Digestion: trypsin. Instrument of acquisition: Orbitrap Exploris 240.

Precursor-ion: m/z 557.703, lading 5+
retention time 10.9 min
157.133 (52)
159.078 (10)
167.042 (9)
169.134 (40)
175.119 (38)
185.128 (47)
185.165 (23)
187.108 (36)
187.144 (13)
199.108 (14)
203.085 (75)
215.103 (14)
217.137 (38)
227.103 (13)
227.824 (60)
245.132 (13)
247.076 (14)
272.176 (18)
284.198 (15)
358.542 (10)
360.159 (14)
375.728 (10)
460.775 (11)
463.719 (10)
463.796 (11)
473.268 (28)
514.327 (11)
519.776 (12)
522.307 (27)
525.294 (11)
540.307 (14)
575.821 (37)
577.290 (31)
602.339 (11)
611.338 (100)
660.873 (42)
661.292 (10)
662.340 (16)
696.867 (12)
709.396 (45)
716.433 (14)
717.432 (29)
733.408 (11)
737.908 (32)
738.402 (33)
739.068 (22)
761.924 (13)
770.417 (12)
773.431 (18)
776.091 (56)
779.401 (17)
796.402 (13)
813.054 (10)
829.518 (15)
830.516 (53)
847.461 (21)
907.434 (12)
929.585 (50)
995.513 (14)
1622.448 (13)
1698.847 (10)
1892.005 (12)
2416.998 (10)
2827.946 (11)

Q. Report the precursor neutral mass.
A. Neutral mass: 2783.479 Da; formula: (m/z − 1.00728) × 5.

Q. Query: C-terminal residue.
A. R, arginine.

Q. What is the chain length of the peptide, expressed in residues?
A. It has 25 residues.

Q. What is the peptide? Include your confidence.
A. IMDVLGRPIDEAGPVATEERLPIHR (prob. 99%)

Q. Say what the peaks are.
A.
175.119 → y1
460.775 → y7^2
525.294 → y8^2
575.821 → y9^2
611.338 → y10^2
660.873 → y11^2
709.396 → y12^2
473.268 → y12^3
737.908 → y13^2
773.431 → y14^2
738.402 → y20^3
776.091 → y21^3
847.461 → y23^3
245.132 → b2
360.159 → b3
602.339 → y10-H2O^2
217.137 → a2

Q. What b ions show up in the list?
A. b2 and b3.

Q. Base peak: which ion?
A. That peak, m/z 611.338, is y10^2: the last 10 residues (ATEERLPIHR), charge 2+.